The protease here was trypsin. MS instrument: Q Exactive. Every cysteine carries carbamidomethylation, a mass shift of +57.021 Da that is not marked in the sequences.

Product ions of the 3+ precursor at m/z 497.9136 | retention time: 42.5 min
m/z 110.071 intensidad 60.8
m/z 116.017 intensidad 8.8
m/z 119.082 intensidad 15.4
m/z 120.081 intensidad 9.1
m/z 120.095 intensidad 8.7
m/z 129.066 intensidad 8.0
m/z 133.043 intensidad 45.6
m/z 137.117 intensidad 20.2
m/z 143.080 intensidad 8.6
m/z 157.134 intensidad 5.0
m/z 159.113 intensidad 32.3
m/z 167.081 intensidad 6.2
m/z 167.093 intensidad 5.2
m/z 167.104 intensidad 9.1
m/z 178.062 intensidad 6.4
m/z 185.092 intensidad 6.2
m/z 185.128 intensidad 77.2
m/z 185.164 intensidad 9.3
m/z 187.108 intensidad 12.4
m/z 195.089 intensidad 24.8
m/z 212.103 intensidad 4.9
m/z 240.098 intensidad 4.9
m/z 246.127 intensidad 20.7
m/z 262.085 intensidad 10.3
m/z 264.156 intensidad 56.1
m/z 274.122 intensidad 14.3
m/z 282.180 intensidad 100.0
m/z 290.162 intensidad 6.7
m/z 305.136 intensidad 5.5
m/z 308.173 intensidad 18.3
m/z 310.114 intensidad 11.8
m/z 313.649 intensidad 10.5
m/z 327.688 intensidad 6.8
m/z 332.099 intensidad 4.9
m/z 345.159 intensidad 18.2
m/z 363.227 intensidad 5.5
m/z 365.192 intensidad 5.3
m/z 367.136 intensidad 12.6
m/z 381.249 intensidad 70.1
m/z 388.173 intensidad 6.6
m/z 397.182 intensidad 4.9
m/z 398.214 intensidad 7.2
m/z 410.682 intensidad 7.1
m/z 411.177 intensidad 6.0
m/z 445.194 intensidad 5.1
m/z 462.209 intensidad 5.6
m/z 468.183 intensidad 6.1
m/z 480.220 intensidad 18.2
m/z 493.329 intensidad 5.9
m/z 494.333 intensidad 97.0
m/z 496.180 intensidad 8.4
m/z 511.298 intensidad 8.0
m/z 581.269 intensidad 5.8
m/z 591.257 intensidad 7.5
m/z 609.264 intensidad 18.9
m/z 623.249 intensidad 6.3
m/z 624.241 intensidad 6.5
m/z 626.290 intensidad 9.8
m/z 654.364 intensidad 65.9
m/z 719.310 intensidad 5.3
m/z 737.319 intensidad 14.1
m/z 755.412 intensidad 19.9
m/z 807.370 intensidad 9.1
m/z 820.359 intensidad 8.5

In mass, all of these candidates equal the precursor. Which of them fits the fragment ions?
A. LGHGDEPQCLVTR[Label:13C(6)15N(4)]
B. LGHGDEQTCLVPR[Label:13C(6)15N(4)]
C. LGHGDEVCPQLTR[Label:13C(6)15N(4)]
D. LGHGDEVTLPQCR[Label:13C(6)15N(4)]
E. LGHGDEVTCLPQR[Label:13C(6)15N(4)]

LGHGDEQTCLVPR[Label:13C(6)15N(4)], choice B. How many b and y ions does each candidate match? 6 for A, 13 for B, 6 for C, 7 for D and 6 for E.

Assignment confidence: 0.99
Assigned peaks:
110.071,imm H
133.043,imm C(cam)
167.093,internal GH-CO
185.128,y1
195.089,internal GH
246.127,internal CL-CO
262.085,internal TC
274.122,internal CL
282.180,y2
290.162,b3-H2O
305.136,b6²⁺
308.173,b3
310.114,internal HGD
327.688,y5²⁺
365.192,b4
367.136,internal GHGD
381.249,y3
410.682,b8-H2O²⁺
411.177,b8-NH3²⁺
462.209,b5-H2O
480.220,b5
494.333,y4
581.269,a6
591.257,b6-H2O
609.264,b6
654.364,y5
719.310,b7-H2O
737.319,b7
755.412,y6
820.359,b8-H2O